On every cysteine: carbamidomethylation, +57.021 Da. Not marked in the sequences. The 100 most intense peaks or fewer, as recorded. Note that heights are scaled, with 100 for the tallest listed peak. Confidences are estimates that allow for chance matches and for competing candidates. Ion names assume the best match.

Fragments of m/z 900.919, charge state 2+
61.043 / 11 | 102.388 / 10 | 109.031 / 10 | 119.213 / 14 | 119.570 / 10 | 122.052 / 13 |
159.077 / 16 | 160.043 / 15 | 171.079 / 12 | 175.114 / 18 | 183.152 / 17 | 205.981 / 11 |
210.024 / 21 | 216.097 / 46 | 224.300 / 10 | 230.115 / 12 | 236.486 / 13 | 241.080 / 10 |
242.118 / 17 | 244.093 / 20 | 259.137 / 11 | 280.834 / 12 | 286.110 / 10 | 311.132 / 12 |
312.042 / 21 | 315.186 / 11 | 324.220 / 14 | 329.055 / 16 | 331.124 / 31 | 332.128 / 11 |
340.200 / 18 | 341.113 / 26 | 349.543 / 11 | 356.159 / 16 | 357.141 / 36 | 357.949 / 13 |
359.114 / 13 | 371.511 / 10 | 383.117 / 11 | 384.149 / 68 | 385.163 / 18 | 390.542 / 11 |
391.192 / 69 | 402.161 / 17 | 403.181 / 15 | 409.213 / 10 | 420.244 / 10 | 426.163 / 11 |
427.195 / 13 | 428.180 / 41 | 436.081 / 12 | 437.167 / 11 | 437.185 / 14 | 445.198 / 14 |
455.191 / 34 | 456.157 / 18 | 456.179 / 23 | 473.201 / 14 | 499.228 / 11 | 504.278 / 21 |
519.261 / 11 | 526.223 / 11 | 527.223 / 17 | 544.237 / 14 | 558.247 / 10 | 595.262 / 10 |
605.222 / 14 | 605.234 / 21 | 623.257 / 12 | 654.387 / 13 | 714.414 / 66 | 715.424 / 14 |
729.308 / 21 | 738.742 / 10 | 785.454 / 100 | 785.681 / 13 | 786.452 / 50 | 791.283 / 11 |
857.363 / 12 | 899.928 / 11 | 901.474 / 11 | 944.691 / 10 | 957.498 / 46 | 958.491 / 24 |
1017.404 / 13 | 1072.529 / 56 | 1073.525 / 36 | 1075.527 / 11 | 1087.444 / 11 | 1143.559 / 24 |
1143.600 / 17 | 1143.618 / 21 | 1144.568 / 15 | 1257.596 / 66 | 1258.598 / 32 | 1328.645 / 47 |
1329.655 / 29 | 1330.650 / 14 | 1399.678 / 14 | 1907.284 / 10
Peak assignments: 216.097 is b3, 244.093 is int GAD, 331.124 is b4, 332.128 is b4 13C, 384.149 is b5-18, 391.192 is y3, 402.161 is b5, 455.191 is b6-18, 473.201 is b6, 504.278 is y4, 526.223 is b7-18, 544.237 is b7, 714.414 is y6, 729.308 is b9, 785.454 is y7, 786.452 is y7 13C, 957.498 is y9, 1072.529 is y10, 1073.525 is y10 13C, 1087.444 is b13, 1143.559 is y11, 1144.568 is y11 13C, 1257.596 is y12, 1258.598 is y12 13C, 1328.645 is y13, 1329.655 is y13 13C, 1330.650 is y13 13C2, 1399.678 is y14
Likeliest peptide: SGADAAANADGDAPLLSER (99%)
PTMs: none; Elemental formula: C72H117N23O31; Backbone bonds with an ion: 12 of 18; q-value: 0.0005; Source protein: RNA cytidine acetyltransferase (CHLRE_03g192850v5, A0A2K3DYI2); Protein positions: 703-721; Neutral mass: 1799.823 Da; Stretches of unproven order: S1-A3, G11-D12, P14-L15, S17-R19

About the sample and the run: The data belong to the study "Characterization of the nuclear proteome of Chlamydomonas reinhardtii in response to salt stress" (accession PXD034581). The sample derives from Chlamydomonas reinhardtii. Recorded for this sample: strain: CC-503 cw92 mt+; material: cells; extract: nuclear proteins; medium: TAP medium; time: 24 h. The digestion used trypsin. Spectra from maXis.